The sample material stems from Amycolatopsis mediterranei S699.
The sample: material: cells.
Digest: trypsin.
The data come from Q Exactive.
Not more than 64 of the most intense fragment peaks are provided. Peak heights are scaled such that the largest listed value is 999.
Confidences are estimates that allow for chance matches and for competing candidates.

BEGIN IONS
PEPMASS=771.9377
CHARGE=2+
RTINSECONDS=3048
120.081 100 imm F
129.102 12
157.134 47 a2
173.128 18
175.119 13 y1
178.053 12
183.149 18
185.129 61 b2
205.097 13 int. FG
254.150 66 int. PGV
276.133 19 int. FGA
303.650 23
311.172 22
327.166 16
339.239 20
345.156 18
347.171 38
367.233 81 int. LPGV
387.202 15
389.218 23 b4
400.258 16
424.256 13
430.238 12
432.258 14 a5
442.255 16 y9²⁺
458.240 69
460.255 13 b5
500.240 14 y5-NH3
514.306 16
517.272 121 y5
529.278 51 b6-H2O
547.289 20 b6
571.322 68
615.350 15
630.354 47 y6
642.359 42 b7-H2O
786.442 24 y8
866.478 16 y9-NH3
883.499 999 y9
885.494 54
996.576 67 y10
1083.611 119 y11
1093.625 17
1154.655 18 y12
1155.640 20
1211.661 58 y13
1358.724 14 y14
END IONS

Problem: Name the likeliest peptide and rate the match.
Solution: {"ALFGASLPGVLPASSR": 0.99}